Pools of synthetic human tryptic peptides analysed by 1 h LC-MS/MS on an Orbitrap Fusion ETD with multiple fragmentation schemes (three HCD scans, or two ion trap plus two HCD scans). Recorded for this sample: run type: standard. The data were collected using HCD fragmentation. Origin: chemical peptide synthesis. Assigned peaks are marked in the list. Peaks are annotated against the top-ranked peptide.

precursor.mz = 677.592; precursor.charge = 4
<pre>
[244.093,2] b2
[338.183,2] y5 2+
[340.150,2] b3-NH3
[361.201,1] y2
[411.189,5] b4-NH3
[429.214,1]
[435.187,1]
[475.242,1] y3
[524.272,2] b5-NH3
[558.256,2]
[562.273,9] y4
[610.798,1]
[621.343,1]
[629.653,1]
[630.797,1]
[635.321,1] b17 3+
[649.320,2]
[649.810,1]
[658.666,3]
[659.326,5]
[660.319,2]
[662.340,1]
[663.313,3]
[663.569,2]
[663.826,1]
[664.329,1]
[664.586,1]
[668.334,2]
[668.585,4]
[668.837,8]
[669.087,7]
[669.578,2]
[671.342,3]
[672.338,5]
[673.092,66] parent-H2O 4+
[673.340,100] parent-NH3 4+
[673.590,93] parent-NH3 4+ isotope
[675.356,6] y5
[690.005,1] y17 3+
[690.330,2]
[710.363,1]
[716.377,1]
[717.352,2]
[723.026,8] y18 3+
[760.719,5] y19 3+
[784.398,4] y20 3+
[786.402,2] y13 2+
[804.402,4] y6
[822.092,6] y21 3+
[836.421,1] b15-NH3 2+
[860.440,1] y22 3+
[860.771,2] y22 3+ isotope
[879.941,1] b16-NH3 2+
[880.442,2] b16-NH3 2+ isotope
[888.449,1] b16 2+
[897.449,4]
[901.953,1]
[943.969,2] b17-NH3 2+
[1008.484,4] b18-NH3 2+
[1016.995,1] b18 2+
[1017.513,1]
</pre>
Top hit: QDLAIVEHTEPRVAESQELSNWR (confidence 99%)
Share of listed intensity explained: 82%; Bonds covered: 13 of 22; Residues whose order the peaks leave open: E7-E10, P11-S16, W22-R23